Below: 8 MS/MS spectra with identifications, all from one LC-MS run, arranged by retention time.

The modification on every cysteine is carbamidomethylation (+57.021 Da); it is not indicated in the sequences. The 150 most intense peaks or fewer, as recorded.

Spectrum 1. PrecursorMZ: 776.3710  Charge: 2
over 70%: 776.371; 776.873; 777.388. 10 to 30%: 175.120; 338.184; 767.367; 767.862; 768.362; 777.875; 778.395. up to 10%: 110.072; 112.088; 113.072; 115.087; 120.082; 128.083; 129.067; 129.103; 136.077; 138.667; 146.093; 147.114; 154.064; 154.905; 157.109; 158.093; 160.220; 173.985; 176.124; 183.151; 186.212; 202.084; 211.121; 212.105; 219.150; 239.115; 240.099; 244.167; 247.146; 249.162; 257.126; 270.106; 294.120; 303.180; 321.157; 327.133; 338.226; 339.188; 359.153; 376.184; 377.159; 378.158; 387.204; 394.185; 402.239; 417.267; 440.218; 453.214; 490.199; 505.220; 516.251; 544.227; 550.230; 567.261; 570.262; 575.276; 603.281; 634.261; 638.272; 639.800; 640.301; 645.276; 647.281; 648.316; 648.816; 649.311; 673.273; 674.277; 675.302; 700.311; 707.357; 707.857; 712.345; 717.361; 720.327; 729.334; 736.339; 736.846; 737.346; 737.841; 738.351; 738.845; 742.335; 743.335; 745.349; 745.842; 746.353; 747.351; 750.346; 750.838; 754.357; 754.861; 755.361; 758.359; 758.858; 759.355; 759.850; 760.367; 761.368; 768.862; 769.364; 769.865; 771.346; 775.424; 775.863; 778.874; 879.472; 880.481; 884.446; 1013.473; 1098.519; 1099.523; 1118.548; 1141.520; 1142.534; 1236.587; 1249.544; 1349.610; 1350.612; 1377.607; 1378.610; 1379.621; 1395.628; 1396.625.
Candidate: QQHQELAYQTQR, carrying a sodium ion in place of a proton (+21.982 Da) at an undetermined site
Match probability: 90%
Measured neutral mass: 1550.727 Da
Peak identities: 776.37: prec++, 776.87: prec++ isotope, 767.86: prec-NH3++, 768.36: prec-NH3++ isotope, 767.37: prec-H2O++, 175.12: y1, 768.86: prec-NH3++ 2nd isotope, 110.07: immonium H, 648.32: y10++, 136.08: immonium Y, 112.09: immonium R-NH3, 1378.61: b11 isotope, 879.47: y7, 1377.61: b11, 769.36: prec-NH3++ 3rd isotope, 158.09: y1-NH3, 239.12: b2-H2O, 1141.52: y9-NH3, 648.82: y10++ isotope, 640.30: y10-NH3++ isotope, 639.80: y10-NH3++, 377.16: b3-NH3, 880.48: y7 isotope, 394.19: b3, 1379.62: b11 2nd isotope, 673.27: b5, 645.28: a5, 505.22: b4-NH3, 387.20: y3-NH3, 240.10: b2-NH3, 1249.54: b10, 1013.47: y8-NH3, 157.11: y1-H2O, 674.28: b5 isotope, 712.35: y11++, 257.13: b2, 649.31: y10++ 2nd isotope, 176.12: y1 isotope, 303.18: y2

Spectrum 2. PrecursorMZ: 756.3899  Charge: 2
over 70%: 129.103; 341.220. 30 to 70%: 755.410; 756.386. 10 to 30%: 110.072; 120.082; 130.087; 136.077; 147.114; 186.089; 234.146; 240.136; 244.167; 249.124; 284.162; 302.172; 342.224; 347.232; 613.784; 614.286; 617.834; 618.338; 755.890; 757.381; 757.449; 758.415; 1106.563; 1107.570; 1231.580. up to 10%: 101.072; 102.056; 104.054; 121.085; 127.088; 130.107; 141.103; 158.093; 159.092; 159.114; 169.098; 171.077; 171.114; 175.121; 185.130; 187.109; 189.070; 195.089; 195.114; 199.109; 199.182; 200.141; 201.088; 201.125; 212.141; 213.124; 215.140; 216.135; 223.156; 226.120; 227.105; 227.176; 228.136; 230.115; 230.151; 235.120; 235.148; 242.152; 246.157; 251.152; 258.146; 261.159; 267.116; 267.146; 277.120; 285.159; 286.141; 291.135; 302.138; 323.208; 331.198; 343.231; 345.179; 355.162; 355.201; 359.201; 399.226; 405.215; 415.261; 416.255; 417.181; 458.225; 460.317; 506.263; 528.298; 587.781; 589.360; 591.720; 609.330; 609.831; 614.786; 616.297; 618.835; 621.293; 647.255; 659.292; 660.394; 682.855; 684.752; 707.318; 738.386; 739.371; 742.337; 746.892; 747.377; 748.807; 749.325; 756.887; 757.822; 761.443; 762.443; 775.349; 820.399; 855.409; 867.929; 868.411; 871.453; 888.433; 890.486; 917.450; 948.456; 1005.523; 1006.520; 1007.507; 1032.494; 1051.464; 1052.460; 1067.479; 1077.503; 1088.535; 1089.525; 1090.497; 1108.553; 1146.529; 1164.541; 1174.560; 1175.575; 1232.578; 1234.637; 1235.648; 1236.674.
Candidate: FEKTDETAEILSK with an M+1 precursor
Match probability: 99%
Measured neutral mass: 1510.765 Da (M+1 peak)
Peak identities: 129.10: y1-H2O, 756.39: prec++ isotope, 147.11: y1, 120.08: immonium F, 234.15: y2, 1106.56: y10, 249.12: a2, 617.83: y11++, 130.09: y1-NH3, 755.89: prec++, 618.34: y11++ isotope, 1107.57: y10 isotope, 347.23: y3, 1005.52: y9, 277.12: b2, 756.89: prec++ 2nd isotope, 130.11: y1-H2O isotope, 618.84: y11++ 2nd isotope, 1089.53: y10-NH3, 216.14: y2-H2O, 1006.52: y9 isotope, 890.49: y8, 506.26: b4, 102.06: immonium E, 1051.46: b9, 460.32: y4, 761.44: y7, 1052.46: b9 isotope, 235.15: y2 isotope, 747.38: prec-NH3++, 660.39: y6, 746.89: prec-H2O++, 1164.54: b10, 121.09: immonium F isotope, 302.14: internal ETA, 345.18: internal KTD, 589.36: y5, 405.22: b3, 621.29: b5, 762.44: y7 isotope, 1146.53: b10-H2O

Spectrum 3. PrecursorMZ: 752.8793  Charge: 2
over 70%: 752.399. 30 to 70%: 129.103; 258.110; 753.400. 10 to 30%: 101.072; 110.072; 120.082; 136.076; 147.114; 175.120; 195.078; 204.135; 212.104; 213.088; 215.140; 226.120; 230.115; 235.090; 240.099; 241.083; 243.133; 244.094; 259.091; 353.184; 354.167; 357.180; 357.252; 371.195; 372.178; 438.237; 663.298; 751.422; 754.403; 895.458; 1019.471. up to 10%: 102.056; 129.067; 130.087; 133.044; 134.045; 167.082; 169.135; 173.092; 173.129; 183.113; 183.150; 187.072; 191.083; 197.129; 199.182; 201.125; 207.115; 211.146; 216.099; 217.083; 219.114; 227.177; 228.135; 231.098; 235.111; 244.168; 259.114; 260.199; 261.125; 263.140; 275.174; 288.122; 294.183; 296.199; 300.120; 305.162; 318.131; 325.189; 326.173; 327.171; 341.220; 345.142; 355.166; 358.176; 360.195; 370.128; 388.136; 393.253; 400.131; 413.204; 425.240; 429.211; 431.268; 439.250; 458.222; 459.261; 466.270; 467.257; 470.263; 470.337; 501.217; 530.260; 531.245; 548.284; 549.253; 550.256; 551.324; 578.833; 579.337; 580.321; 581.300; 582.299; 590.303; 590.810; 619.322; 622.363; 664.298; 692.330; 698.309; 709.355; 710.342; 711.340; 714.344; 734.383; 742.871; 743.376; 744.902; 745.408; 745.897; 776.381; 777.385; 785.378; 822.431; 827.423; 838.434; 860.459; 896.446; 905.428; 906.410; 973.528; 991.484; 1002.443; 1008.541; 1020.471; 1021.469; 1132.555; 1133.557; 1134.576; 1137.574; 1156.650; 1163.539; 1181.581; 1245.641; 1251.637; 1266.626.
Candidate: QEILNEINKDATD with an M+2 precursor
Match probability: 99%
Measured neutral mass: 1503.744 Da (M+2 peak)
Peak identities: 258.11: b2, 240.10: b2-H2O, 371.20: b3, 230.12: a2, 354.17: b3-NH3, 241.08: b2-NH3, 353.18: b3-H2O, 235.09: y2, 663.30: y6, 357.18: internal LNE, 101.07: a1, 1019.47: y9, 549.25: y5, 1132.56: y10, 102.06: immonium E, 1020.47: y9 isotope, 710.34: b6-NH3, 709.36: b6-H2O, 776.38: y7, 358.18: internal NKD, 1133.56: y10 isotope, 590.30: b10-H2O++, 581.30: b5-NH3, 582.30: b5-NH3 isotope, 742.87: prec-H2O++, 217.08: y2-H2O, 590.81: b10-H2O++ isotope, 288.12: y3-H2O, 470.26: internal EILN, 134.05: y1, 467.26: b4-NH3, 743.38: prec-H2O++ isotope, 664.30: y6 isotope, 711.34: b6-NH3 isotope, 550.26: y5 isotope, 1245.64: y11, 466.27: b4-H2O, 905.43: y8, 429.21: internal NKDA, 777.39: y7 isotope, 1021.47: y9 2nd isotope, 259.11: b2 isotope, 341.22: internal ILN, 1251.64: b11-NH3, 1002.44: y9-NH3, 822.43: b7-H2O, 531.25: y5-H2O

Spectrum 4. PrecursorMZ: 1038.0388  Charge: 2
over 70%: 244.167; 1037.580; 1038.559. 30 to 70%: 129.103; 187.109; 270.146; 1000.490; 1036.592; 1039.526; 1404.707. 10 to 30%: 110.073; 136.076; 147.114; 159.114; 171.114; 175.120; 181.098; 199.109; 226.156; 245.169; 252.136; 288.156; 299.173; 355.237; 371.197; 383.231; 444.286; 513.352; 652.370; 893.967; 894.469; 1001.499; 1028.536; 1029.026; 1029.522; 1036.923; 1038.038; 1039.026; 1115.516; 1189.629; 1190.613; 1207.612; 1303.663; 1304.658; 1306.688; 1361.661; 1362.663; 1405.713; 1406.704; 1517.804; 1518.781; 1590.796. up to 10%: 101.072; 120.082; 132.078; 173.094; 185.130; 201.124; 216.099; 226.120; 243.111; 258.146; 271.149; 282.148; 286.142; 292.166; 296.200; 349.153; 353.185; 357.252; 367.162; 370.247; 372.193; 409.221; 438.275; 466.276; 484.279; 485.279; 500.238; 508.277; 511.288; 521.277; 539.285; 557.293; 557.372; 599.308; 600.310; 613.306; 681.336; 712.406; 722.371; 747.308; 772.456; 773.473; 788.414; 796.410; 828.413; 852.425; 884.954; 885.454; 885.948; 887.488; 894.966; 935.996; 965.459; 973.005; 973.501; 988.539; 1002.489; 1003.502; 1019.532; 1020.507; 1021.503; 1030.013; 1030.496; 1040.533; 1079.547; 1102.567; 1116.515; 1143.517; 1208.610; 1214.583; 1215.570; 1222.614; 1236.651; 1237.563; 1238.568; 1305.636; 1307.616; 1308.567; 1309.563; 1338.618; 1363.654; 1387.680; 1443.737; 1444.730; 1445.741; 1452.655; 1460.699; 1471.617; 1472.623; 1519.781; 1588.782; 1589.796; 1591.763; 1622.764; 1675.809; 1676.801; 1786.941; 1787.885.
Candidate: SVTPTALTNSNTDTNISLPK with an M+1 precursor
Match probability: 99%
Measured neutral mass: 2074.063 Da (M+1 peak)
Peak identities: 244.17: y2, 129.10: y1-H2O, 1404.71: y13, 187.11: b2, 270.15: b3-H2O, 1405.71: y13 isotope, 444.29: y4, 159.11: a2, 893.97: y17++, 894.47: y17++ isotope, 383.23: internal PTAL, 1028.54: prec-H2O++, 1303.66: y12, 1517.80: y14, 147.11: y1, 1189.63: y11, 288.16: b3, 226.16: y2-H2O, 371.20: internal TPTA, 1406.70: y13 2nd isotope, 1304.66: y12 isotope, 652.37: b7-H2O, 245.17: y2 isotope, 484.28: internal PTALT, 885.45: y17-NH3++, 772.46: y7, 894.97: y17++ 2nd isotope, 539.29: b6-H2O, 357.25: y3, 988.54: y9, 1387.68: y13-NH3, 1102.57: y10, 557.37: y5, 936.00: y18-NH3++, 1786.94: y17, 887.49: y8, 884.95: y17-H2O++, 557.29: b6, 271.15: b3-H2O isotope

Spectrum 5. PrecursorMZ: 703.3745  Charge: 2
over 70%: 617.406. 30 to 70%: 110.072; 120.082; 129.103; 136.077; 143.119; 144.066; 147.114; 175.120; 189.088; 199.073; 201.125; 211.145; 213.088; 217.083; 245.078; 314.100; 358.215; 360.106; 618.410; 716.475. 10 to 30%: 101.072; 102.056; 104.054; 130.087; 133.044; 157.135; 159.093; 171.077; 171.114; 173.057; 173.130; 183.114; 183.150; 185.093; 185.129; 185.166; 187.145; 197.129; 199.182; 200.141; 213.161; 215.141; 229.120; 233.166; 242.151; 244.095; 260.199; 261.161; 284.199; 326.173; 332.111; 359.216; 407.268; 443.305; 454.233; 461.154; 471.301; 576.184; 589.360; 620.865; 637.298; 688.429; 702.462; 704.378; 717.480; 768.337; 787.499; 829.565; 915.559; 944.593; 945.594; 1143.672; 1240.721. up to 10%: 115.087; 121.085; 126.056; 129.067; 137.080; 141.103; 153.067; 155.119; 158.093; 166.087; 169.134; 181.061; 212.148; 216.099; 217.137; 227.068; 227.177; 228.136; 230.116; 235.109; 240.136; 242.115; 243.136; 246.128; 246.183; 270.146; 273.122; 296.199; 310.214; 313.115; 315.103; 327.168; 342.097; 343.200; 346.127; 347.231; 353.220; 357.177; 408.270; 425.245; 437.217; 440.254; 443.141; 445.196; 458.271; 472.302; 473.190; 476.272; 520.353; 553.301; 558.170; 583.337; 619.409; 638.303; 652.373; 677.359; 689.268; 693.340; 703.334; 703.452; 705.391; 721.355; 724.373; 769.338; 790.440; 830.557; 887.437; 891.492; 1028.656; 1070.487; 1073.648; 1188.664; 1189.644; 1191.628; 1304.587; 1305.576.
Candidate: DTDEDIVPLFIK with an M+1 precursor
Match probability: 99%
Measured neutral mass: 1404.734 Da (M+1 peak)
Peak identities: 617.41: y5, 120.08: immonium F, 199.07: b2-H2O, 189.09: a2, 358.22: internal PLF, 217.08: b2, 147.11: y1, 314.10: b3-H2O, 618.41: y5 isotope, 360.11: internal DED, 129.10: y1-H2O, 716.48: y6, 407.27: y3, 332.11: b3, 260.20: y2, 130.09: y1-NH3, 576.18: b5, 717.48: y6 isotope, 944.59: y8, 102.06: immonium E, 461.15: b4, 471.30: internal PLFI, 359.22: internal PLF isotope, 829.57: y7, 945.59: y8 isotope, 558.17: b5-H2O, 619.41: y5 2nd isotope, 443.14: b4-H2O, 342.10: internal DED-H2O, 1188.66: y10, 473.19: internal DEDI, 315.10: b3-H2O isotope, 121.09: immonium F isotope, 689.27: b6, 408.27: y3 isotope, 346.13: internal TDE, 425.25: internal DIVP, 310.21: internal IVP, 520.35: y4, 472.30: internal PLFI isotope

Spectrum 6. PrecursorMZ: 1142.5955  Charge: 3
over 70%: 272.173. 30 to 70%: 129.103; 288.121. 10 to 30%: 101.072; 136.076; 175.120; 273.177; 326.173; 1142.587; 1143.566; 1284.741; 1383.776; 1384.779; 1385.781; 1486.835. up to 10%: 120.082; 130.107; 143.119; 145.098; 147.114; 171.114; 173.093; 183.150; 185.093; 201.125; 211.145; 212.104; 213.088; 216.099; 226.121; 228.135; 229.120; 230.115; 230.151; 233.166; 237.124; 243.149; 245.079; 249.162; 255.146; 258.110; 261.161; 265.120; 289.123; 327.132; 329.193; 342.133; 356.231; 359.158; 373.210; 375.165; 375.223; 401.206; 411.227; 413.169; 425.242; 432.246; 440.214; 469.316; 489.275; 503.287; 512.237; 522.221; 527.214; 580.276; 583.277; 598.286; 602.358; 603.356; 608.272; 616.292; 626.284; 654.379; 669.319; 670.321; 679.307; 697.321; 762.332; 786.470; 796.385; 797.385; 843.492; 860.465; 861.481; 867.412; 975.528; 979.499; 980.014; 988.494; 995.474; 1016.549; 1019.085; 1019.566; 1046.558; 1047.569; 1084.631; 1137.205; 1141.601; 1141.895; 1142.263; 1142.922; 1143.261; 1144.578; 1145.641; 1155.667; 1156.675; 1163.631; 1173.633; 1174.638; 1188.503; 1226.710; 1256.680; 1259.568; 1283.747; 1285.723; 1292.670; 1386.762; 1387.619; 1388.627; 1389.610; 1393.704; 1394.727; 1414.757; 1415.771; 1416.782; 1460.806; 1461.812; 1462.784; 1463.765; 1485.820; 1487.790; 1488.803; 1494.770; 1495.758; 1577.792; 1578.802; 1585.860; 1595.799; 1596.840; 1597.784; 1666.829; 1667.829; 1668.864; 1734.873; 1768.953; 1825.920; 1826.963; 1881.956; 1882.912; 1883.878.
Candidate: YTQEEFDKFAQPIDVTKPIEAIFVLNDPR with an M+2 precursor
Match probability: 90%
Measured neutral mass: 3424.765 Da (M+2 peak)
Peak identities: 272.17: y2, 1383.78: y12, 1384.78: y12 isotope, 273.18: y2 isotope, 175.12: y1, 1385.78: y12 2nd isotope, 326.17: internal PID, 136.08: immonium Y, 101.07: immonium Q, 120.08: immonium F, 1387.62: b11, 1388.63: b11 isotope, 860.47: y7, 411.23: internal PIEA, 1259.57: b10, 1597.78: b13, 255.15: y2-NH3, 425.24: internal PIDV, 440.21: internal LNDP, 1188.50: b9, 512.24: b8-H2O++, 237.12: a2, 1173.63: y10, 1174.64: y10 isotope, 1019.09: y18++, 522.22: b4, 375.17: b3-H2O, 327.13: internal NDP, 265.12: b2, 359.16: internal TQE

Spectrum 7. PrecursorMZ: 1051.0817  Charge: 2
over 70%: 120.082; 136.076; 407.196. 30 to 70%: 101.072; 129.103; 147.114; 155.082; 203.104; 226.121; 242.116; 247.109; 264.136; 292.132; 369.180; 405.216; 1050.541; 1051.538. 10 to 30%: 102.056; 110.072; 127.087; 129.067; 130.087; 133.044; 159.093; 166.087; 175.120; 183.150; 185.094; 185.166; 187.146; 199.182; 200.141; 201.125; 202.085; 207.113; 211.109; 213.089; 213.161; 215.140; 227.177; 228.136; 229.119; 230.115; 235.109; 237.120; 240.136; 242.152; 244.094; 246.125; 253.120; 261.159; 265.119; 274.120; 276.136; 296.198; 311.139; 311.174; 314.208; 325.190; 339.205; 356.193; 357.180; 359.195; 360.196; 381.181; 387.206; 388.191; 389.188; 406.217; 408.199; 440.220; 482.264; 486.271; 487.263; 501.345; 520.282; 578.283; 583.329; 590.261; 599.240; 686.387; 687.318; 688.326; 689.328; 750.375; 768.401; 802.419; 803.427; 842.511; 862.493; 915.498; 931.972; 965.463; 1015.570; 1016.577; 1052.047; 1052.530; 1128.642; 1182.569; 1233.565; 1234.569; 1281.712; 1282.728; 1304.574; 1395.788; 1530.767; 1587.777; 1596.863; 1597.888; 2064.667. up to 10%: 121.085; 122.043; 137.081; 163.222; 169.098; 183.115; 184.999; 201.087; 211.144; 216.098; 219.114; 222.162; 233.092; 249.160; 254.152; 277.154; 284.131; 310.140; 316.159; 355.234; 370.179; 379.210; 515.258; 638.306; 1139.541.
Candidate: QYLVSDLYYLNNLQLIK with an M+1 precursor
Match probability: 90%
Measured neutral mass: 2100.149 Da (M+1 peak)
Peak identities: 136.08: immonium Y, 292.13: b2, 264.14: a2, 405.22: b3, 129.10: y1-H2O, 147.11: y1, 101.07: a1, 388.19: b3-NH3, 387.21: b3-H2O, 689.33: b6-NH3, 1281.71: y10, 274.12: b2-H2O, 130.09: y1-NH3, 487.26: b4-NH3, 842.51: y7, 688.33: b6-H2O, 486.27: b4-H2O, 965.46: b8-NH3, 440.22: internal LYY, 501.35: y4, 406.22: b3 isotope, 1596.86: y13, 356.19: internal NLQ, 137.08: immonium Y isotope, 355.23: internal LQL

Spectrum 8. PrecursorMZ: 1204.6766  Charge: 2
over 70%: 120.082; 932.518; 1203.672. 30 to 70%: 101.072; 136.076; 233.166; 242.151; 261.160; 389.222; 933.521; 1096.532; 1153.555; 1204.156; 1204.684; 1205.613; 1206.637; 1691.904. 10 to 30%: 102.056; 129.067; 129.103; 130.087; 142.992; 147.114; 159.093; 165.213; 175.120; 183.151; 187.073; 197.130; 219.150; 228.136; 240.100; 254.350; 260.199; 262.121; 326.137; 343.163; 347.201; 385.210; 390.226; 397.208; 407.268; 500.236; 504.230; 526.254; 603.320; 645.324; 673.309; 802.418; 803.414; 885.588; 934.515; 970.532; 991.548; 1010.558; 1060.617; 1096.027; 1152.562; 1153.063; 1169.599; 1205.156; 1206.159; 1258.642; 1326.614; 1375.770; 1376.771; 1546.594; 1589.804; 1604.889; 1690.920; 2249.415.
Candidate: FIQVDLSDLTTIKPAVEEFLK with an M+2 precursor
Match probability: 99%
Measured neutral mass: 2407.339 Da (M+2 peak)
Peak identities: 1203.67: prec++, 120.08: immonium F, 932.52: y8, 389.22: b3, 101.07: immonium Q, 233.17: a2, 261.16: b2, 933.52: y8 isotope, 129.10: y1-H2O, 1060.62: y9, 147.11: y1, 130.09: y1-NH3, 343.16: internal QVD, 390.23: b3 isotope, 260.20: y2, 526.25: internal PAVEE, 407.27: y3, 603.32: b5, 102.06: immonium E

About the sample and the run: The sample was taken from Candida albicans. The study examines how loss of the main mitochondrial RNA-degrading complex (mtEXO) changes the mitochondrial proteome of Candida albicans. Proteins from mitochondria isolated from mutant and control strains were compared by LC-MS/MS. Protein digestion was performed with trypsin. Run on LTQ Orbitrap Elite, fragmented with HCD.